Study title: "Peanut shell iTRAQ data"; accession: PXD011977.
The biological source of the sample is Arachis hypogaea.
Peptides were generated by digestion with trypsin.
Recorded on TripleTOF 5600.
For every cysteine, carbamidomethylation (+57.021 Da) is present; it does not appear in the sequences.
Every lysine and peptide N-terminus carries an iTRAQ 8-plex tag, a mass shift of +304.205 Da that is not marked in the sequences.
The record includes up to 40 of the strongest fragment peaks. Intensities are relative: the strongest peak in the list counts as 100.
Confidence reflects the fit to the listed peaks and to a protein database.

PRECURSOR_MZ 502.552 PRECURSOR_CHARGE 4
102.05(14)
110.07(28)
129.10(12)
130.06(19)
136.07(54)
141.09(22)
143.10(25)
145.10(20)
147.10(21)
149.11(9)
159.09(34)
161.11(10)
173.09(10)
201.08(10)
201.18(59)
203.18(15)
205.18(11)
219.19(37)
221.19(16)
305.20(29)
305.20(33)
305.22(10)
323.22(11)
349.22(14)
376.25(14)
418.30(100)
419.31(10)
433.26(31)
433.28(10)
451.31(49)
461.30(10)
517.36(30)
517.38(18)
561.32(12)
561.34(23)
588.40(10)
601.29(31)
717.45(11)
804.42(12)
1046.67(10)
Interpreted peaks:
| m/z | ion |
|---|---|
| 451.31 | y1 |
| 1046.67 | y3 |
| 418.30 | b1 |
| 517.36 | b2 |
| 588.40 | b3 |
| 717.45 | b4 |
Peptide candidates:
#1 LVAEEDYKK (confidence 99%)
Modifications: only the fixed ones
Formula: C70[13C]21H151N20[15N]3O26
Monoisotopic mass: 2006.1816 Da
Explained intensity: 23%
Neutral mass: 2006.179 Da